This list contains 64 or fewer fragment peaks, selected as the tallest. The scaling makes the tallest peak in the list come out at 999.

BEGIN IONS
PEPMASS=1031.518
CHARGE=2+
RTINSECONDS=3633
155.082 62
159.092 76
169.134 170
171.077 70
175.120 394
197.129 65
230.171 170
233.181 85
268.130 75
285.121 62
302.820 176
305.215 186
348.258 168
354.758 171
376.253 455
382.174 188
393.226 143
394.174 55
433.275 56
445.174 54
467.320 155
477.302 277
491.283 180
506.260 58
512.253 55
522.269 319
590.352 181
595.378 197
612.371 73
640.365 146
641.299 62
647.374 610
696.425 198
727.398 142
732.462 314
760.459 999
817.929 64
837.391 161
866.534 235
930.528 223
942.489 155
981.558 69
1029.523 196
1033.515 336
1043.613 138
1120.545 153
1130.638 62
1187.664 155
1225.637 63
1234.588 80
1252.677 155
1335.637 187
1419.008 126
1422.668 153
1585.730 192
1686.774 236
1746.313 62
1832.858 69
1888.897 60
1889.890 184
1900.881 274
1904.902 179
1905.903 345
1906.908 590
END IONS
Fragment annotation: y1 (175.120) | y3 (393.226) | y4 (522.269) | y6 (837.391) | y8 (1033.515) | y9 (1120.545) | y10 (1234.588) | y11 (1335.637) | y12 (1422.668) | y13 (1585.730) | y14 (1686.774) | b1 (376.253) | b2 (477.302) | b3 (640.365) | b4 (727.398) | b6 (942.489) | b7 (1029.523) | b9 (1225.637) | a1 (348.258) | a3 (612.371) | int WEE (445.174) | int PVWE (512.253) | int PVWEE (641.299) | immonium W (159.092) | whole tag (305.215)
ID: [+304.2071]-ATYSTNSPVWEEAFR (very high)
Modifications: a TMTpro tag on the N-terminus
Chemical formula: C87[13C]7H137N21[15N]2O29
Bond coverage: 11 of 14
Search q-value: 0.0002
From protein: Extended synaptotagmin-1 (Esyt1, Q3U7R1)
Residues: 506-520
Protein's organism: Mus musculus
Neutral mass: 2061.021 Da
Stretches of unproven order: P8-V9, W10-E11, A13-F14

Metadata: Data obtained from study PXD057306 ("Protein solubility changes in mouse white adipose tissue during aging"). Origin (species): Mus musculus. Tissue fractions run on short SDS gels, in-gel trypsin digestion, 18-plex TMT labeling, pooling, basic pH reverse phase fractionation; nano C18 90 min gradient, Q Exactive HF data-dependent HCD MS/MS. Sample details: run type: fraction series; material: white adipose tissue; fraction: basic pH reverse phase fraction 34. The digestion used trypsin. Spectra from Q Exactive HF, fragmentation method HCD.